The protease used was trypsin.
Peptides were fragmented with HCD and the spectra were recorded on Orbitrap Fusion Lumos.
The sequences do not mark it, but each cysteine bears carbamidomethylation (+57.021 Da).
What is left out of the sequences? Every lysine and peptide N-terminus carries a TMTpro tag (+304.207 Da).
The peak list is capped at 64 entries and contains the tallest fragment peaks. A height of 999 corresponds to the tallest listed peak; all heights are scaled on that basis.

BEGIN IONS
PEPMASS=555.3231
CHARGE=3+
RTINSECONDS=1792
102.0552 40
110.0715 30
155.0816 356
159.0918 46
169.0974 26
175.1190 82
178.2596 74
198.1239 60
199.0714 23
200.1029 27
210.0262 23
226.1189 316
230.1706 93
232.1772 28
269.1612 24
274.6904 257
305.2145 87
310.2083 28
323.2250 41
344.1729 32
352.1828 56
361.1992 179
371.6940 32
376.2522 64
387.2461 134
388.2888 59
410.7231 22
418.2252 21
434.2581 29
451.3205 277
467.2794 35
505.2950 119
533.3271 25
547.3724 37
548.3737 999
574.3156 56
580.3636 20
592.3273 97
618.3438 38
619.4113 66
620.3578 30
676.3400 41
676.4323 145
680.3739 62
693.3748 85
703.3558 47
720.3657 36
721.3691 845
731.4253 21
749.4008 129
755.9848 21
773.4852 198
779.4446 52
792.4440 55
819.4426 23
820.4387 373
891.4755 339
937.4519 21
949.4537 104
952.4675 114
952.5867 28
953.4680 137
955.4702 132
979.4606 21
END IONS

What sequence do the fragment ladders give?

The precursor ion (m/z 555.3231, charge 3+) has a neutral mass of 1662.947 Da.

y series, reading in from the C-terminus, initial value water plus a proton (19.018):
y1 451.3205: +432.3027 = K(+304.21)
y2 548.3737: +97.0532 = P
y3 619.4113: +71.0376 = A
y4 676.4323: +57.0210 = G
y5 773.4852: +97.0529 = P
How far from the last y ion to MH+? 890.47 = residues not identified by this step

b series (read from the N-terminus; start 1.007, a proton):
b1 376.2522: +375.2449 = A with the terminal +304.21
b2 505.2950: +129.0428 = E
b3 592.3273: +87.0323 = S
b4 721.3691: +129.0418 = E
b5 820.4387: +99.0696 = V
b6 891.4755: +71.0368 = A

This spectrum was matched to AESEVAPGAPK, which has a computed mass of 1662.944 Da.

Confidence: 0.99
Peaks accounted for: 451.3205 y1+ | 548.3737 y2+ | 274.6904 y2++ | 619.4113 y3+ | 310.2083 y3++ | 676.4323 y4+ | 773.4852 y5+ | 387.2461 y5++ | 376.2522 b1+ | 505.2950 b2+ | 592.3273 b3+ | 721.3691 b4+ | 820.4387 b5+ | 891.4755 b6+ | 574.3156 b3-H2O+ | 703.3558 b4-H2O+ | 693.3748 a4+ | 792.4440 a5+ | 155.0816 PG internal | 169.0974 AP internal | 226.1189 APG internal | 102.0552 imm(E) | 305.2145 intact tag